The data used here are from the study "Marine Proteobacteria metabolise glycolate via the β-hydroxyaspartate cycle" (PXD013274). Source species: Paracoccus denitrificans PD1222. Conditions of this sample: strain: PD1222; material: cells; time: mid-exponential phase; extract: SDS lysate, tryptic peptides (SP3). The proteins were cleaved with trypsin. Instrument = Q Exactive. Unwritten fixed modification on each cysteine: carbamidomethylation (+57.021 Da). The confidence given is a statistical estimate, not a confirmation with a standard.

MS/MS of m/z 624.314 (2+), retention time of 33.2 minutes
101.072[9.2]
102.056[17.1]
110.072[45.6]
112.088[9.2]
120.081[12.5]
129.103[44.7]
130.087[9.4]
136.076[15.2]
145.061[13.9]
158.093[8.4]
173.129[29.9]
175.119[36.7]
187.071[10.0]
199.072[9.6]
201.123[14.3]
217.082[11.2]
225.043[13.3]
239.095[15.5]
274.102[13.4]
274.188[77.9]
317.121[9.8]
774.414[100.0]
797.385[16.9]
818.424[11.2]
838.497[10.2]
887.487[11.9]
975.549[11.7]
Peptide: SGESLGEAATAVR
Confidence in the match: 0.99
Formula: C50H86N16O21; Monoisotopic mass: 1246.6153 Da; Matched intensity: 62%; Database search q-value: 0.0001; From protein: ABC transporter related protein (Pden_1493, A1B249); Organism: Paracoccus denitrificans; Neutral mass: 1246.613 Da
Identified fragments: y1 175.119; y2 274.188; y8 774.414; y9 887.487; b2 145.061; b3 274.102; y1-NH3 158.093; int SL-CO 173.129; int GE 187.071; int ES-H2O 199.072; int SL 201.123; int ES 217.082; imm(E) 102.056; imm(R-NH3) 112.088